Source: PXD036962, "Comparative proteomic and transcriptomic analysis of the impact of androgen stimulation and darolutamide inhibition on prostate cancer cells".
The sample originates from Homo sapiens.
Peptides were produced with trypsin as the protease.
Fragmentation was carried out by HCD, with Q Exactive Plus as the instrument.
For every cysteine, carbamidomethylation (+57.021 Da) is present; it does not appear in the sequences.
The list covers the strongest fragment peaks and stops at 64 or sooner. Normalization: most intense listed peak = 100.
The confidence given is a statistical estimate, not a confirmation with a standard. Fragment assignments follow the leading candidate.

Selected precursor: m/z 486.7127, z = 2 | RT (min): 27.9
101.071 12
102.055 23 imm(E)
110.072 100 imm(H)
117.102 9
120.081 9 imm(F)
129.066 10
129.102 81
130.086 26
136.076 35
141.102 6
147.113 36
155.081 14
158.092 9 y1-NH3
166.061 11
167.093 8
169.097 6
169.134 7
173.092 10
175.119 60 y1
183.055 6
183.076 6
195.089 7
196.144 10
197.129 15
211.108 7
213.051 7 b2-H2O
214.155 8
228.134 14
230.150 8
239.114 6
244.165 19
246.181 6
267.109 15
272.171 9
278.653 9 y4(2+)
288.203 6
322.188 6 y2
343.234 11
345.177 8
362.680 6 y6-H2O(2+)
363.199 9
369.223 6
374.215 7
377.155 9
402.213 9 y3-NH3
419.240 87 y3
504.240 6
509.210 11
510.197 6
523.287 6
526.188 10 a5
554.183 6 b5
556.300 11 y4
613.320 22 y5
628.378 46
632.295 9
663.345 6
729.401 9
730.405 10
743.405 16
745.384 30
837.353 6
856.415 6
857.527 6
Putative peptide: (fo)-SDEGHPFR
Probability: 90%
Matched intensity: 37%; Bonds covered: 5 of 7; Source protein: Reticulon-4 (RTN4, Q9NQC3); Position in protein: 1067-1074; Taxon: Homo sapiens